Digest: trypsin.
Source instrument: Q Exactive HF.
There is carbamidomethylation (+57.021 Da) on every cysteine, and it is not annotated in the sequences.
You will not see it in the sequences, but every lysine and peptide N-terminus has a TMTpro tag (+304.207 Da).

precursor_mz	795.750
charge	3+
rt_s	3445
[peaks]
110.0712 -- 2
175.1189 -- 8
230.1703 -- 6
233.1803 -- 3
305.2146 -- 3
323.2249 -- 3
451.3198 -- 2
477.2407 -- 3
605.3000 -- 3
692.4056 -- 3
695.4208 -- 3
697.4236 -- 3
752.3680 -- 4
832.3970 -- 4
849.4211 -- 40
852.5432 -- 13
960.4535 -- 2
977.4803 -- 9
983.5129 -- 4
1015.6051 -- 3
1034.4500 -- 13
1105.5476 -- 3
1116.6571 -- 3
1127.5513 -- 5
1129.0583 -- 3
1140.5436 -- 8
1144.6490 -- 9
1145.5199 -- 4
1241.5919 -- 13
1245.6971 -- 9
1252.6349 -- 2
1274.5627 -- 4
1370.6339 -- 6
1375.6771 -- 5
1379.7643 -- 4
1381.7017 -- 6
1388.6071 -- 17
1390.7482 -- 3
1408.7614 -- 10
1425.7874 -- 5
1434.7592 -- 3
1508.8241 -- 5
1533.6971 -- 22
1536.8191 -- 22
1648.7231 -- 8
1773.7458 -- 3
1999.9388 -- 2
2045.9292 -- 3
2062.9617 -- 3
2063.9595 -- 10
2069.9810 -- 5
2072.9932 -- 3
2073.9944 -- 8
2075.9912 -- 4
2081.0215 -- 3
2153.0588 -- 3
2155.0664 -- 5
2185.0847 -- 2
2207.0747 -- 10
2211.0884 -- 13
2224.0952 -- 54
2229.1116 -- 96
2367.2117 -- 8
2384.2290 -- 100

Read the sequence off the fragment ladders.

The precursor has m/z 795.750 and charge 3+, which gives a neutral mass of 2384.228 Da.

Starting from water plus a proton (19.018), the y series reads from the C-terminus:
y1 175.1189: +156.1011 = R
y? 477.2407: +302.1218 = an unassigned stretch
y? 605.3000: +128.0593 = Q
y? 752.3680: +147.0680 = F
y? 849.4211: +97.0531 = P
y? 977.4803: +128.0592 = Q
y? 1140.5436: +163.0633 = Y
y? 1241.5919: +101.0483 = T
y? 1370.6339: +129.0420 = E
y? 1533.6971: +163.0632 = Y
y? 1648.7231: +115.0260 = D
Subtracting the last y ion from MH+: 736.51 = K(+304.21) with the terminal +304.21

b fragments, read from the N-terminus, starting with one proton (1.007):
b2 852.5432: +851.5359 = perhaps D + K(+304.21), after taking off the terminal +304.21 (order unknown)
b3 1015.6051: +163.0619 = Y
b4 1144.6490: +129.0439 = E
b5 1245.6971: +101.0481 = T
b6 1408.7614: +163.0643 = Y
b7 1536.8191: +128.0577 = Q

Putting the steps together: KDYETYQPFQ[gap 302.1218]R. This is not a full sequence.

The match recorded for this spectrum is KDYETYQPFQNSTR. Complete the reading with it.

The gap of 302.1218 is NST, calculated 302.123.
Total: 2384.226 Da calculated, 2384.228 Da from the precursor.

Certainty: confident, 99%
Explained peaks: {"y1 +R": 175.1189, "y4 +NST": 477.2407, "y5 +Q": 605.3000, "y6 +F": 752.3680, "y7 +P": 849.4211, "y8 +Q": 977.4803, "y9 +Y": 1140.5436, "y10 +T": 1241.5919, "y11 +E": 1370.6339, "y12 +Y": 1533.6971, "y13 +D": 1648.7231, "b2 +KD": 852.5432, "b3 +Y": 1015.6051, "b4 +E": 1144.6490, "b5 +T": 1245.6971, "b6 +Y": 1408.7614, "b7 +Q": 1536.8191, "y7-17": 832.3970, "y8-17": 960.4535, "b6-18": 1390.7482, "a4": 1116.6571, "a7": 1508.8241, "cleaved tag": 305.2146}